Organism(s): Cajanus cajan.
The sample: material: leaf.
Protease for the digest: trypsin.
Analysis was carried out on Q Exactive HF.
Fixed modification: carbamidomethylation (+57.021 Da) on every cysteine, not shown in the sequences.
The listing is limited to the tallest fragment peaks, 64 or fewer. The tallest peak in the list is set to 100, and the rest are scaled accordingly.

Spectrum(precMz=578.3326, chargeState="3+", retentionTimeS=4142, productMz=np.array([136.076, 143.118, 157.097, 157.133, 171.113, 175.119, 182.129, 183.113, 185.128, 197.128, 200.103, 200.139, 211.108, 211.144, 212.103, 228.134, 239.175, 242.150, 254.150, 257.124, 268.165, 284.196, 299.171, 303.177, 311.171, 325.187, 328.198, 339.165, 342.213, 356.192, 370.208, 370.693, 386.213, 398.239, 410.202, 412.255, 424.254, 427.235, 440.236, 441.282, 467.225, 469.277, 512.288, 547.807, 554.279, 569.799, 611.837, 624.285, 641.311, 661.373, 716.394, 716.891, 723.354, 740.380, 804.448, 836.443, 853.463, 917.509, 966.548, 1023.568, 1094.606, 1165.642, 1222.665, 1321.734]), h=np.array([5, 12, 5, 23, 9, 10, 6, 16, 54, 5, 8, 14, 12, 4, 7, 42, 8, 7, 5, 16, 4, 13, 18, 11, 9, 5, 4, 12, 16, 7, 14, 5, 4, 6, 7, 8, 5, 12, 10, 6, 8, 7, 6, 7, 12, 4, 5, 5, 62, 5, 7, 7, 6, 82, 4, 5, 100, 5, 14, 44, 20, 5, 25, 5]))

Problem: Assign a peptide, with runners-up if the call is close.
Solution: IAVQVGAAGIIVSNHGAR
Confidence in the match: 0.99

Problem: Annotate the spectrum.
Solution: 853.463 [y_8]; 740.380 [y_7]; 641.311 [y_6]; 185.128 [b_2]; 1023.568 [y_10]; 228.134 [internal VQ]; 1222.665 [y_13]; 157.133 [a_2]; 1094.606 [y_11]; 299.171 [internal AVQ]; 257.124 [internal GAAG]; 966.548 [y_9]; 200.139 [internal VQ-CO]; 284.196 [b_3]; 427.235 [y_8^2+]; 554.279 [y_5]; 143.118 [internal AV-CO]; 303.177 [y_3]; 440.236 [y_4]; 175.119 [y_1]; 171.113 [internal AV]; 412.255 [b_4]; 200.103 [internal GAA]; 716.891 [y_15-NH3^2+]; 547.807 [y_11^2+]; 242.150 [internal AGI]; 716.394 [y_15-H2O^2+]; 356.192 [internal QVGA]; 723.354 [y_7-NH3]; 512.288 [y_10^2+]; 398.239 [internal AVQV]; 1165.642 [y_12]; 1321.734 [y_14]; 370.693 [y_7^2+]; 836.443 [y_8-NH3]; 157.097 [internal VG]; 624.285 [y_6-NH3]; 611.837 [y_13^2+]; 661.373 [y_14^2+]

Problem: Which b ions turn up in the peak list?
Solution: b2, b3 and b4.

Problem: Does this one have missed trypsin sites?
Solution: No missed cleavages.

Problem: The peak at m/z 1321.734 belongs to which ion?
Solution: The annotation at m/z 1321.734 is y_14, which stands for the last 14 residues (VGAAGIIVSNHGAR), charge 1+.

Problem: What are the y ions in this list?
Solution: y1, y3, y4, y5, y6, y7, y8, y9, y10, y11, y12, y13 and y14.